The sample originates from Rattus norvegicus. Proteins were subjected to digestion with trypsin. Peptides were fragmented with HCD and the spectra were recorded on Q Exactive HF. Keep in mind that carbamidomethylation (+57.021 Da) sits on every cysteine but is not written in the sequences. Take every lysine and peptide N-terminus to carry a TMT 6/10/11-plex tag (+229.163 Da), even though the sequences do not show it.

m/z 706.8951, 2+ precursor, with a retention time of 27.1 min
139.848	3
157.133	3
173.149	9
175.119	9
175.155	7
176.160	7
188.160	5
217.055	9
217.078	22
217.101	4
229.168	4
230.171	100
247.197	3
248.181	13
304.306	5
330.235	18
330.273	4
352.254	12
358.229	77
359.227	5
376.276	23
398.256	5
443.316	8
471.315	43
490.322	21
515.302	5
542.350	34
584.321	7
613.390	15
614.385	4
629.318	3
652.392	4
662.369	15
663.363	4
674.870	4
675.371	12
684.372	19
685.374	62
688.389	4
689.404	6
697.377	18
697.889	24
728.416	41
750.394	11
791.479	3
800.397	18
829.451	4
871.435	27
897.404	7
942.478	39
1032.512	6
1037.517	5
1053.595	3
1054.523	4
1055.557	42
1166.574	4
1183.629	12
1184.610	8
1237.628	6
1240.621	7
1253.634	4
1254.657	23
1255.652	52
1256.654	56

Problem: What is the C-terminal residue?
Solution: The residue is lysine (K).

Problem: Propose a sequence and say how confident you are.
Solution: QIAMFCGK
Estimated confidence: 85%
Next best: n/a

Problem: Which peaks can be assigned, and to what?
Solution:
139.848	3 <?>
157.133	3 <?>
173.149	9 <?>
175.119	9 <?>
175.155	7 <?>
176.160	7 <?>
188.160	5 <?>
217.055	9 <?>
217.078	22 <?>
217.101	4 <?>
229.168	4 <?>
230.171	100 <intact tag>
247.197	3 <?>
248.181	13 <?>
304.306	5 <?>
330.235	18 <a1>
330.273	4 <?>
352.254	12 <?>
358.229	77 <b1>
359.227	5 <?>
376.276	23 <y1>
398.256	5 <?>
443.316	8 <a2>
471.315	43 <b2>
490.322	21 <?>
515.302	5 <?>
542.350	34 <b3>
584.321	7 <?>
613.390	15 <?>
614.385	4 <?>
629.318	3 <?>
652.392	4 <?>
662.369	15 <?>
663.363	4 <?>
674.870	4 <?>
675.371	12 <?>
684.372	19 <?>
685.374	62 <?>
688.389	4 <?>
689.404	6 <?>
697.377	18 <?>
697.889	24 <p-H2O++>
728.416	41 <?>
750.394	11 <?>
791.479	3 <?>
800.397	18 <?>
829.451	4 <?>
871.435	27 <y5>
897.404	7 <?>
942.478	39 <y6>
1032.512	6 <?>
1037.517	5 <b7>
1053.595	3 <?>
1054.523	4 <?>
1055.557	42 <y7>
1166.574	4 <?>
1183.629	12 <?>
1184.610	8 <?>
1237.628	6 <?>
1240.621	7 <?>
1253.634	4 <?>
1254.657	23 <?>
1255.652	52 <?>
1256.654	56 <?>